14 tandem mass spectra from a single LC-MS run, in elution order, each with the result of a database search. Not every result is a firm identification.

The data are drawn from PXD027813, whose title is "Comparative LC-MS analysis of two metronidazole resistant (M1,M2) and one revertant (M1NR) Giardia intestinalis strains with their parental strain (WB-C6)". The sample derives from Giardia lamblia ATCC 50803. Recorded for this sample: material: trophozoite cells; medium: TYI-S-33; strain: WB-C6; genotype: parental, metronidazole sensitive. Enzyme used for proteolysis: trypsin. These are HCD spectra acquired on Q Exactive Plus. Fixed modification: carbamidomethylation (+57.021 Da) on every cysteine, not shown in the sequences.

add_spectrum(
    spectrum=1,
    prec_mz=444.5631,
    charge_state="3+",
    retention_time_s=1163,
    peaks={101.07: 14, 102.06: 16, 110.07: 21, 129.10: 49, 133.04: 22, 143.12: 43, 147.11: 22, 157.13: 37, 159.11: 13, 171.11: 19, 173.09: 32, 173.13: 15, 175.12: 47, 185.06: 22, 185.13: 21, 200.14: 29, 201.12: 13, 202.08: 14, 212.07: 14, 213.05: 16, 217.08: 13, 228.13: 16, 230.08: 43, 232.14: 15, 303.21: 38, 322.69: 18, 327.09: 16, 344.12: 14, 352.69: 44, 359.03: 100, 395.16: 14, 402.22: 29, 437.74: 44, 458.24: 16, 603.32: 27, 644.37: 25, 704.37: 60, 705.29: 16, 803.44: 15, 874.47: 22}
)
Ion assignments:
  175.12 y1
  303.21 y2
  603.32 y5
  704.37 y6
  352.69 y6(2+)
  803.44 y7
  402.22 y7(2+)
  874.47 y8
  437.74 y8(2+)
  230.08 b2
  344.12 b3
  212.07 b2-H2O
  213.05 b2-NH3
  327.09 b3-NH3
  202.08 a2
  143.12 int. AV-CO
  157.13 int. IA-CO
  171.11 int. AV
  173.13 int. VT-CO
  185.13 int. IA
  200.14 int. NI-CO
  201.12 int. VT
  228.13 int. NI
  101.07 Q immonium
What it could be: {"DNNIAVTGQDKR picked at isotope +1": "low", "DNNLAVTGQDKR picked at isotope +1": "low"}
The I/L forms fit the peaks equally well.

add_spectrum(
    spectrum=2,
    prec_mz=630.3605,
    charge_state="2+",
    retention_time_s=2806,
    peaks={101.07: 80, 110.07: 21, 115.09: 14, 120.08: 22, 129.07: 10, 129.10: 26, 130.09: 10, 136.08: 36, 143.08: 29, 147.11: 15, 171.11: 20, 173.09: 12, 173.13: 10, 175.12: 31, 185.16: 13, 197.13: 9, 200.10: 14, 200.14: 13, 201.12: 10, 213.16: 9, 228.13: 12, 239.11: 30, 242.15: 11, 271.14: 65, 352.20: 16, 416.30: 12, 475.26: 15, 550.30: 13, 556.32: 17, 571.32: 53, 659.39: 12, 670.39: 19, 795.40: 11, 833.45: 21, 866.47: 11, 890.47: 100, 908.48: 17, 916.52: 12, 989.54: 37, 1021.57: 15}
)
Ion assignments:
  175.12 y1
  659.39 y6
  916.52 y9
  171.11 b2
  242.15 b3
What it could be: {"IGATGTVVNTGLR picked at isotope +1": "moderate"}

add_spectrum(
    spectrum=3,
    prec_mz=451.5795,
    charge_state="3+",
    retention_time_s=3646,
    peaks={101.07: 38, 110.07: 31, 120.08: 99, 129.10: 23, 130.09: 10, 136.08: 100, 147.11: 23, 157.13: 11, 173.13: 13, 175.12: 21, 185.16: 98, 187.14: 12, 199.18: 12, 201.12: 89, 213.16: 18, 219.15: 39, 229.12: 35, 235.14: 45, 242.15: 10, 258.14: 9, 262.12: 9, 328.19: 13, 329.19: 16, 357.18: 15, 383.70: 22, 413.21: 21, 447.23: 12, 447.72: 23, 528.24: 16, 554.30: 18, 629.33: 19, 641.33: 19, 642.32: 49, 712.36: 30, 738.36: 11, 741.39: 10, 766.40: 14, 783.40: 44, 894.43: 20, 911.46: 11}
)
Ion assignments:
  147.11 y1
  413.21 y3
  528.24 y4
  641.33 y5
  712.36 y6
  783.40 y7
  911.46 y8
  213.16 b2
  328.19 b3
  129.10 y1-H2O
  130.09 y1-NH3
  258.14 y2-H2O
  894.43 y8-NH3
  447.23 y8-H2O(2+)
  447.72 y8-NH3(2+)
  185.16 a2
  357.18 int. DLQ
  101.07 Q immonium
  110.07 H immonium
What it could be: {"VIDLQAALDHEK picked at isotope +1": "very high"}
Mods: none
Species: Giardia intestinalis

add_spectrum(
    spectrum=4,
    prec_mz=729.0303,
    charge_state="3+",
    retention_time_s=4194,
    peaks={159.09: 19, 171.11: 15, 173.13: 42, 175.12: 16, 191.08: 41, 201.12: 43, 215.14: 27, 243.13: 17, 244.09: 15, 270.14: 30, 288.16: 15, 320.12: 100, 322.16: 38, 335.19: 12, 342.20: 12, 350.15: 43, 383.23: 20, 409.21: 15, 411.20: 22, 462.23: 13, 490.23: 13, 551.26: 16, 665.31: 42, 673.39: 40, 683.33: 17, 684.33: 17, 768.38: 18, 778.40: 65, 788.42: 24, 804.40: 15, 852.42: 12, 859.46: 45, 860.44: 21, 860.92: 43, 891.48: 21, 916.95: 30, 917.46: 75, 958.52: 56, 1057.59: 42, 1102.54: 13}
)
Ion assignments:
  335.19 y3
  551.26 y5
  665.31 y6
  778.40 y7
  891.48 y8
  171.11 b2
  159.09 y3-H2O(2+)
  683.33 b7-H2O
  684.33 b7-H2O iso1
What it could be: {"VAEQTATVSYDQILNTDTSK picked at isotope +1": "high"}
Mods: none
Species: Giardia intestinalis

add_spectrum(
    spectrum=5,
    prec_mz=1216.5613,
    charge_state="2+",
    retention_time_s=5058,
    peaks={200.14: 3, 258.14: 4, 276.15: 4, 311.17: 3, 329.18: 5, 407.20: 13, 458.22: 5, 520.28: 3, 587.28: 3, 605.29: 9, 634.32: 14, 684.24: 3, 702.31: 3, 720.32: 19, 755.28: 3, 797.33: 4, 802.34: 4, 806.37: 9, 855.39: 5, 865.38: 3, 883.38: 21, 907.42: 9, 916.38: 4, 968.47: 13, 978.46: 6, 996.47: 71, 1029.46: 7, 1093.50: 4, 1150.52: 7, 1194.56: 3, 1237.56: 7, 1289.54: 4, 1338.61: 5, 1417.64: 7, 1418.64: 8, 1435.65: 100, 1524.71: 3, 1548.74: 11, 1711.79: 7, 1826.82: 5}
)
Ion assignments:
  276.15 y2
  407.20 y3
  520.28 y4
  634.32 y5
  806.37 y7
  907.42 y8
  1150.52 y10
  1237.56 y11
  1435.65 y13
  1548.74 y14
  1711.79 y15
  1826.82 y16
  200.14 b2
  329.18 b3
  458.22 b4
  605.29 b5
  720.32 b6
  883.38 b7
  996.47 b8
  1194.56 b10
  1338.61 b12
  1524.71 b13
  258.14 y2-H2O
  1417.64 y13-H2O
  1418.64 y13-NH3
  311.17 b3-H2O
  587.28 b5-H2O
  702.31 b6-H2O
  865.38 b7-H2O
  978.46 b8-H2O
  855.39 a7
  968.47 a8
What it could be: {"KAEEFDYIPTSGWTGDNIMEK picked at isotope +1": "very high"}
Mods: none

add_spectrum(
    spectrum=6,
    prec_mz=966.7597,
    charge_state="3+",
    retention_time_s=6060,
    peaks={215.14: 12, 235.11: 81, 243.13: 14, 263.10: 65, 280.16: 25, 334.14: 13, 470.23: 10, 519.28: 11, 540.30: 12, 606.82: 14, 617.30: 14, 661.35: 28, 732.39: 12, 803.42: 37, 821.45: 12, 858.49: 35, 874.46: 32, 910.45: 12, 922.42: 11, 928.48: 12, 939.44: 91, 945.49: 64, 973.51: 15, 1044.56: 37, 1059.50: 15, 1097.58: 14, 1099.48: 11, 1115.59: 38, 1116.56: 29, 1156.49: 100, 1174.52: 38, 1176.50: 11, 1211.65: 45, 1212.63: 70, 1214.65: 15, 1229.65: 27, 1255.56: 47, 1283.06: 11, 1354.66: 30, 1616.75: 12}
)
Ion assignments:
  939.44 y8
  470.23 y8(2+)
  1099.48 y9
  1156.49 y10
  1255.56 y11
  263.10 b2
  334.14 b3
  922.42 y8-NH3
  1176.50 b11-H2O
  235.11 a2
What it could be: {"DFANSMDNVSLSDFVVGCPGNWNHSK picked at isotope +1": "high"}
Mods: only the fixed ones
Species: Giardia intestinalis

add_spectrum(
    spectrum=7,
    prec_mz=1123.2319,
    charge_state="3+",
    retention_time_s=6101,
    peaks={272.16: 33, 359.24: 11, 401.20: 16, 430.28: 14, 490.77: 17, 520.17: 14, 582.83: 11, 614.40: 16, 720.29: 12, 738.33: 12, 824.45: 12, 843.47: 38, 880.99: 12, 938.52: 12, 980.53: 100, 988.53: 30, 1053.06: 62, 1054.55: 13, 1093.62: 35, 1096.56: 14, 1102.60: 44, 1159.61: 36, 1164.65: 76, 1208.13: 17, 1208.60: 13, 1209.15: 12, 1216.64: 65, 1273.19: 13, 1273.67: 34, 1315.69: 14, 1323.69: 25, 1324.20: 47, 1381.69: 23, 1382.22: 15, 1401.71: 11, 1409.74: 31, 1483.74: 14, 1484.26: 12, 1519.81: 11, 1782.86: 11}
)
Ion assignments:
  359.24 y3
  430.28 y4
  614.40 y6
  843.47 y8
  980.53 y9
  490.77 y9(2+)
  1093.62 y10
  1164.65 y11
  582.83 y11(2+)
  1519.81 y14
  824.45 y15(2+)
  880.99 y16(2+)
  988.53 y18(2+)
  1053.06 y19(2+)
  1102.60 y20(2+)
  1159.61 y21(2+)
  1216.64 y22(2+)
  1273.19 y23(2+)
  1323.69 y24(2+)
  1409.74 y26(2+)
  272.16 b3
  401.20 b4
  720.29 b7
  1208.13 y22-NH3(2+)
  1782.86 b17-CH4SO
  1324.20 y24(2+) iso1
What it could be: {"SLAEM[Oxidation]GDTLNNVETNLQNQIAIHNDAIAALR picked at isotope +2": "low", "SLAEM[Oxidation]GDTLNNVETNLQNQIAIHNDALAALR picked at isotope +2": "low"}
The I/L forms fit the peaks equally well.

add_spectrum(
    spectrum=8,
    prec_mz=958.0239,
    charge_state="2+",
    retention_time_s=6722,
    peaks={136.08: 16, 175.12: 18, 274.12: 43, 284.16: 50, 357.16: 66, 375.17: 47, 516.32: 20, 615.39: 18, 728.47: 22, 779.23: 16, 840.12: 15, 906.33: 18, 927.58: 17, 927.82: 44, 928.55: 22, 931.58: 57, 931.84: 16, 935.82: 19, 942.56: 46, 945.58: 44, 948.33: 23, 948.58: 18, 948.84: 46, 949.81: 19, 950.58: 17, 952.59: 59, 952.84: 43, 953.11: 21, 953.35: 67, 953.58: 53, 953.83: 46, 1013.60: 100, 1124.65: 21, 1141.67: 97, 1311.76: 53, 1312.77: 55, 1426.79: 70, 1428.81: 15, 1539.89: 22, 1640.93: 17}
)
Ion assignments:
  175.12 y1
  516.32 y4
  615.39 y5
  728.47 y6
  942.56 y8
  1013.60 y9
  1141.67 y10
  1311.76 y12
  1426.79 y13
  1539.89 y14
  1640.93 y15
  274.12 b2
  375.17 b3
  1124.65 y10-NH3
  357.16 b3-H2O
  1312.77 y12 iso1
What it could be: {"LCTIDGLQADVLVEVLR picked at isotope +1": "very high"}
Mods: only the fixed ones
Species: Giardia intestinalis

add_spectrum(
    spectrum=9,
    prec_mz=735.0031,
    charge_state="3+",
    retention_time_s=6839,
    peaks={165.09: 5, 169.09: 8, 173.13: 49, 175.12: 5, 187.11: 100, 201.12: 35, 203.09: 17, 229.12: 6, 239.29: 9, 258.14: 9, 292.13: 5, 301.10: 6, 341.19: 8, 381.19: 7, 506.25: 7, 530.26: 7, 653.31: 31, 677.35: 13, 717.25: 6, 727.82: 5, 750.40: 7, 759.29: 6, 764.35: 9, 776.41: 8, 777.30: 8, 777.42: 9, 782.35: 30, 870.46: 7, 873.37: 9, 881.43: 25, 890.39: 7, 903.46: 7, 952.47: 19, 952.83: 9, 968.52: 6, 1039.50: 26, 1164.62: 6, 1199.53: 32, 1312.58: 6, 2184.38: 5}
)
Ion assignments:
  506.25 y4
  653.31 y5
  782.35 y6
  881.43 y7
  952.47 y8
  1039.50 y9
  1199.53 y10
  201.12 b2
  777.30 b7
  890.39 b8
  258.14 y2-H2O
  764.35 y6-H2O
  759.29 b7-H2O
  873.37 b8-NH3
  173.13 a2
  229.12 int. VE
What it could be: {"TVDEMNSLICSAVEFTEEK picked at isotope +1": "very high"}
Mods: only the fixed ones
Species: Giardia intestinalis

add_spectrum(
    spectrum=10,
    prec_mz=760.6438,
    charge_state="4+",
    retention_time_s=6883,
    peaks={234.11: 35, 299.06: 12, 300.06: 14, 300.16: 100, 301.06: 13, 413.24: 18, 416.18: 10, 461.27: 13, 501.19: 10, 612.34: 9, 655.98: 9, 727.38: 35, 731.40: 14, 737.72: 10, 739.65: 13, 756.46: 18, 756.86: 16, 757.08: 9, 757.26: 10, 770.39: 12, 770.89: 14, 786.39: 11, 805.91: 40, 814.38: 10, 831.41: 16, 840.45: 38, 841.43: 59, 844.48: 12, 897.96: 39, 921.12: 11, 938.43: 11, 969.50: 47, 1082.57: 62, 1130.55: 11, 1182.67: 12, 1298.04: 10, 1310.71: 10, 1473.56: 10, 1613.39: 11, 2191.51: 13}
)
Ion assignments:
  461.27 y4
  727.38 y6
  840.45 y7
  969.50 y8
  1082.57 y9
  1310.71 y11
  770.39 y13(2+)
  805.91 y14(2+)
  841.43 y15(2+)
  897.96 y16(2+)
  300.16 b3
  413.24 b4
  612.34 b6
  1130.55 b10
  770.89 y13(2+) iso1
What it could be: {"DALLAQFNEQLIAANDEVLEIHESQVK picked at isotope +2": "very high"}
Mods: none
Species: Giardia intestinalis

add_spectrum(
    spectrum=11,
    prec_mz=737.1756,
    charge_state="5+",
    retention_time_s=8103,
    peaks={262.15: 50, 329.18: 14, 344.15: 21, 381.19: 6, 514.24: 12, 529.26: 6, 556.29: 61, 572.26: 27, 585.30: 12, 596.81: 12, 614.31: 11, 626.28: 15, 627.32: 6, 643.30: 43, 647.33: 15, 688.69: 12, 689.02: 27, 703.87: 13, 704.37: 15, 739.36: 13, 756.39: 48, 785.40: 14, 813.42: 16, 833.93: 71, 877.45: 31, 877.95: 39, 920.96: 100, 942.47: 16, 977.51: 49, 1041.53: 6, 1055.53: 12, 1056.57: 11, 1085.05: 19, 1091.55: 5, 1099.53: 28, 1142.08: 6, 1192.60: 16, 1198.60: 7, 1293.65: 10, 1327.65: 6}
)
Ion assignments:
  262.15 y2
  514.24 y4
  627.32 y5
  813.42 y7
  942.47 y8
  1192.60 y10
  596.81 y10(2+)
  1293.65 y11
  647.33 y11(2+)
  703.87 y12(2+)
  785.40 y13(2+)
  833.93 y14(2+)
  556.29 y14(3+)
  877.45 y15(2+)
  585.30 y15(3+)
  920.96 y16(2+)
  614.31 y16(3+)
  977.51 y17(2+)
  1041.53 y18(2+)
  1085.05 y19(2+)
  572.26 b5
  643.30 b6
  756.39 b7
  1099.53 b10
  1198.60 b11
  1327.65 b12
  626.28 b6-NH3
  739.36 b7-NH3
  329.18 int. LSQ
  344.15 int. LDD
  704.37 y12(2+) iso1
  877.95 y15(2+) iso1
What it could be: {"LNDTQAILDDVEALSQLSSPYLTHLESVIHDSR picked at isotope +2": "very high"}
Mods: none
Species: Giardia intestinalis

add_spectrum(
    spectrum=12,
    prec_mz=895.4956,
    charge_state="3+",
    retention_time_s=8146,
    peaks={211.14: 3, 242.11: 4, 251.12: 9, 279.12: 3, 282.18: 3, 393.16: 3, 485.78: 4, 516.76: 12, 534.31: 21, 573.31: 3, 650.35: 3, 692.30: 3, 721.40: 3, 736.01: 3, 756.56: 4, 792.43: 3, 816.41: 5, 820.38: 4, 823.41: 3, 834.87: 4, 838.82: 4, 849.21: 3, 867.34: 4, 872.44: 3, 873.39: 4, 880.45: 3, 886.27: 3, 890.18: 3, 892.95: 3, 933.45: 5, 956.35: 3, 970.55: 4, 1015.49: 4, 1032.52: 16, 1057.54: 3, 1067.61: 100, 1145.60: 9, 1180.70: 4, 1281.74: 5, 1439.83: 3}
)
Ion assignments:
  970.55 y8
  485.78 y8(2+)
  1067.61 y9
  534.31 y9(2+)
  1180.70 y10
  1281.74 y11
  1439.83 y13
  279.12 b2
  393.16 b3
  692.30 b6
  820.38 b7
  933.45 b8
  1032.52 b9
  1145.60 b10
  1015.49 b9-NH3
  251.12 a2
  211.14 int. LP
What it could be: {"FMNADIQIVLVSATLPPEILELTR picked at isotope +1": "very high"}
Mods: none
Species: Giardia intestinalis

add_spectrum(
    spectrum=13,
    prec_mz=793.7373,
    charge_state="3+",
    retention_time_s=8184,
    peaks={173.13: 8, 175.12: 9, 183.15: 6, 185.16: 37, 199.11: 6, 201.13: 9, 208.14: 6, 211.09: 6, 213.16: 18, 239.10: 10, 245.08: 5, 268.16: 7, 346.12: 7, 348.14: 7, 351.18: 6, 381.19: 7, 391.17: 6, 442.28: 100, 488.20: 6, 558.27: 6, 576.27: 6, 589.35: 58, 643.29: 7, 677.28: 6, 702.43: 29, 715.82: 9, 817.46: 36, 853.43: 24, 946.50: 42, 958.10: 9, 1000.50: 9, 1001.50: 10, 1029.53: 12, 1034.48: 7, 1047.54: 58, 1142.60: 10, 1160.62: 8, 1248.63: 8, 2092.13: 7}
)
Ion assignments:
  175.12 y1
  442.28 y4
  589.35 y5
  702.43 y6
  817.46 y7
  946.50 y8
  1047.54 y9
  1160.62 y10
  213.16 b2
  643.29 b6
  853.43 b8
  1000.50 b9
  1029.53 y9-H2O
  1142.60 y10-H2O
  185.16 a2
  173.13 int. SL-CO
  201.13 int. SL
  245.08 int. DE
  268.16 int. PGL
  346.12 int. TED
  1001.50 b9 iso1
What it could be: {"LVDEDAPLFMSLTEDLFPGLR picked at isotope +1": "very high"}
Mods: none
Species: Giardia intestinalis

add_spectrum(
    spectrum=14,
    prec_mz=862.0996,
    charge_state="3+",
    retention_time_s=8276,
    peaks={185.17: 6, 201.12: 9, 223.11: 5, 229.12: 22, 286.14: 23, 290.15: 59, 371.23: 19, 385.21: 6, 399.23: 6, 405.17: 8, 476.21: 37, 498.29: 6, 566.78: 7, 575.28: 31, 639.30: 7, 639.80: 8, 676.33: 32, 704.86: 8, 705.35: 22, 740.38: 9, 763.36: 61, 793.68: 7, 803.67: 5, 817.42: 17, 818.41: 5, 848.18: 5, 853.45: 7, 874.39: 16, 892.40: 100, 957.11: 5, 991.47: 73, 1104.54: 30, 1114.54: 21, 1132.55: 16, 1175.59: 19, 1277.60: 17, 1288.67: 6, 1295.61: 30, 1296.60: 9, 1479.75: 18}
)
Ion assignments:
  290.15 y2
  405.17 y3
  476.21 y4
  575.28 y5
  676.33 y6
  763.36 y7
  892.40 y8
  991.47 y9
  1104.54 y10
  1175.59 y11
  1288.67 y12
  229.12 b2
  286.14 b3
  399.23 b4
  498.29 b5
  1132.55 b11
  1295.61 b12
  1479.75 b14
  874.39 y8-H2O
  1114.54 b11-H2O
  1277.60 b12-H2O
  201.12 a2
  371.23 a4
  385.21 int. DGLV
What it could be: {"IDGLVDGFVESYLALVESTVADDR picked at isotope +1": "very high"}
Mods: none
Species: Giardia intestinalis